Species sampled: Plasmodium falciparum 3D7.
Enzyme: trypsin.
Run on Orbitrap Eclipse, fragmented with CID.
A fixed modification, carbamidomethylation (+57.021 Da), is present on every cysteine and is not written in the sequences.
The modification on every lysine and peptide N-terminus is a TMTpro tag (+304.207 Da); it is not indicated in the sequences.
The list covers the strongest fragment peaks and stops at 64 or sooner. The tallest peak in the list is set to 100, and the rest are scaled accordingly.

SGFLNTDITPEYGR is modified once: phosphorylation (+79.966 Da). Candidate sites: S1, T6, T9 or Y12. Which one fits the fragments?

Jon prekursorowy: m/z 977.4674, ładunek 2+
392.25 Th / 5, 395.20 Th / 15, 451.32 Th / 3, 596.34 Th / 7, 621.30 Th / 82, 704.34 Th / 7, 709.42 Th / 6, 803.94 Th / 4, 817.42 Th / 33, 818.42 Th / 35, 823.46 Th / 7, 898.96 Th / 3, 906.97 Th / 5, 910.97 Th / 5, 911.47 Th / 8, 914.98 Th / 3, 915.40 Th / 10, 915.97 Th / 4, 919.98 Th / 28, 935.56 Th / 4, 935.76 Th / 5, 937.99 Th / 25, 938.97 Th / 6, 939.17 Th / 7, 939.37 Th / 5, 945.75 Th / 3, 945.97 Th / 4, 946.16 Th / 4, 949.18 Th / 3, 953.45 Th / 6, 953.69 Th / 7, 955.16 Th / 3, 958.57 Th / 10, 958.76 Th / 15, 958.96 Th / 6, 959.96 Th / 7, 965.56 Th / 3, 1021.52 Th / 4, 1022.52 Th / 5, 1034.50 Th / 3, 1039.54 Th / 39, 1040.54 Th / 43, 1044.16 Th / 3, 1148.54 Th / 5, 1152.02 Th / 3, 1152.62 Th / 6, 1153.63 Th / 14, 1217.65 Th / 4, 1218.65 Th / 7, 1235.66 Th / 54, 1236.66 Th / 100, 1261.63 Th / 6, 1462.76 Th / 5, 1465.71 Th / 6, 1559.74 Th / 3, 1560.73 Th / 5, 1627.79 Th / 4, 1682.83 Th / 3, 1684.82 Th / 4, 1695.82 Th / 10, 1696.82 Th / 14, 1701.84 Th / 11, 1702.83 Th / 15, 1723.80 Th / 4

What is seen for y7 at 915.40, b7 at 1039.54 and b8 at 1152.62 fits T9 and does not fit T6. Agreement with y3 at 395.20, y5 at 621.30 and b11 at 1559.74 is found for T9 but not for Y12. b5 at 823.46, y7 at 915.40 and b7 at 1039.54: consistent with T9, not with S1. Position of the modification: T9. Written out: SGFLNTDIT[Phospho]PEYGR.

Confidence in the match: very high, 99%
Assignments: 392.25 b1; 395.20 y3; 596.34 b3; 621.30 y5; 704.34 y6-98; 709.42 b4; 817.42 y7-98; 823.46 b5; 915.40 y7; 1021.52 b7-18; 1039.54 b7; 1040.54 b7 13C; 1152.62 b8; 1235.66 b9-98; 1559.74 b11